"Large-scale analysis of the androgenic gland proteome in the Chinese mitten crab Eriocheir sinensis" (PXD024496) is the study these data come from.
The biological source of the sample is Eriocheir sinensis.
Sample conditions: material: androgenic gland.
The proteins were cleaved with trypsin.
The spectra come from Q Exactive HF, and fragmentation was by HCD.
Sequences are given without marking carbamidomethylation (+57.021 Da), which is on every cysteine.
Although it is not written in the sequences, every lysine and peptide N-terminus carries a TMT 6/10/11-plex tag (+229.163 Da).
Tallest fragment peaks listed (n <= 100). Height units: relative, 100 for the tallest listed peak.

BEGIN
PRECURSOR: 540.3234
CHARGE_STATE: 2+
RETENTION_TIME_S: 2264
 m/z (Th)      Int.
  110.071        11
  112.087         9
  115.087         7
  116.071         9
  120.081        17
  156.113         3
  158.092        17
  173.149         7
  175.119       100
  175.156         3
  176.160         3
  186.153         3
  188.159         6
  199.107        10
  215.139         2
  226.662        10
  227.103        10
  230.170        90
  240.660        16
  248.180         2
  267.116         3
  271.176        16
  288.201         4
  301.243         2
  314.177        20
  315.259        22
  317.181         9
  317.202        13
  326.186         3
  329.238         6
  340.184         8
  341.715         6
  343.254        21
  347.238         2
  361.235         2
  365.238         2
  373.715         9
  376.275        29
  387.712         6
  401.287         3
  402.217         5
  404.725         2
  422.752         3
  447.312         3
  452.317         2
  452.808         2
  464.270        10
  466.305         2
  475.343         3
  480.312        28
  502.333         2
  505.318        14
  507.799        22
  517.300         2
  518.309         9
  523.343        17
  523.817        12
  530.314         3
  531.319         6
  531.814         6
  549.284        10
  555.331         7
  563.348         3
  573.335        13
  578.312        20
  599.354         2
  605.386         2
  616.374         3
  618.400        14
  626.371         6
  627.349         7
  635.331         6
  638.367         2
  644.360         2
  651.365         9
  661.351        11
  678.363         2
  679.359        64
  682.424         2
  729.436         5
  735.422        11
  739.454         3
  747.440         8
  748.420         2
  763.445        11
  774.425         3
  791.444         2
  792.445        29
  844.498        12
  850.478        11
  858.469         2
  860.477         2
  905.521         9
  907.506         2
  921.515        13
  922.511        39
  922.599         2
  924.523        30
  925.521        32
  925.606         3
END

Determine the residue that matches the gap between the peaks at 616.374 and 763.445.
A difference of 147.071 is observed; it matches phenylalanine (F), residue mass 147.068.

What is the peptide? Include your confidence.
1) SFNTILR (confidence 0.98)

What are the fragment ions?
imm(R-NH3) = 112.087 | imm(F) = 120.081 | y1-NH3 = 158.092 | y1 = 175.119 | tag ion = 230.170 | y2-NH3 = 271.176 | y2 = 288.201 | b1 = 317.202 | y6-NH3++ = 373.715 | y3 = 401.287 | b2 = 464.270 | y4 = 502.333 | p-H2O++ = 531.319 | p-NH3++ = 531.814 | b3 = 578.312 | y5-NH3 = 599.354 | y5 = 616.374 | a4 = 651.365 | b4-H2O = 661.351 | b4 = 679.359 | y6 = 763.445 | b5-H2O = 774.425 | b5 = 792.445 | b6 = 905.521

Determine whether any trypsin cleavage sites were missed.
No site was missed.

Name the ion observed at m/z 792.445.
The annotation at m/z 792.445 is b5, which stands for the first 5 residues (SFNTI), charge 1+.

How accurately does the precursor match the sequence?
Calc. m/z 540.3242, error -1.4 ppm.